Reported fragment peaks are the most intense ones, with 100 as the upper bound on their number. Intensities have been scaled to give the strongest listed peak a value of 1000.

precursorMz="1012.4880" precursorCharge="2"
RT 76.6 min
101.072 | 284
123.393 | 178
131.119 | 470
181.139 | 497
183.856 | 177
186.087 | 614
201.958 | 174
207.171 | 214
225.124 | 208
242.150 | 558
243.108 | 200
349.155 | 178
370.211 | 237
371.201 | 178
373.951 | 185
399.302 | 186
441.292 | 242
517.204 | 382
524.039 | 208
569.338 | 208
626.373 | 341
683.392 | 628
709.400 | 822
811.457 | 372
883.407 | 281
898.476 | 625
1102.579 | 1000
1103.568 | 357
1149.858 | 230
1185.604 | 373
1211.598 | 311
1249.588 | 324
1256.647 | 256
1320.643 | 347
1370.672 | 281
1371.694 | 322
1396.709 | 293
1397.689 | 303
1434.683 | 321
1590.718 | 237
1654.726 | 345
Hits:
#1 LQQGYNAM[Oxidation]GFSQGGQFLR[Label:13C(6)]	near certain
Modifications: oxidation on M8 and a heavy SILAC label on R18 | Calculated mass: 2022.9677 Da | Precursor mass error: -3.1 ppm | Intensity explained: 55% | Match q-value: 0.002 | Order not fixed by the main ion series: L1-Q2, G4-Y5, G9-F10, G14-Q15, F16-L17
Fragment matches:
y1: 181.139
y3: 441.292
y5: 626.373
y6: 683.392
y7: 811.457
y8: 898.476
y10: 1102.579
y11: 1249.588
y12: 1320.643
y13: 1434.683
b2: 242.150
b3: 370.211
y11-CH4SO: 1185.604
y12-CH4SO: 1256.647
y16-NH3++: 883.407
b2-NH3: 225.124
QG internal: 186.087
QGG internal: 243.108
Imm-Q: 101.072

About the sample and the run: Organism of origin: Homo sapiens. Experimental condition: strain: SNU-1; material: cells; health: stomach cancer; fraction: fraction 7. enzyme=trypsin. Run on Q Exactive, fragmented with HCD.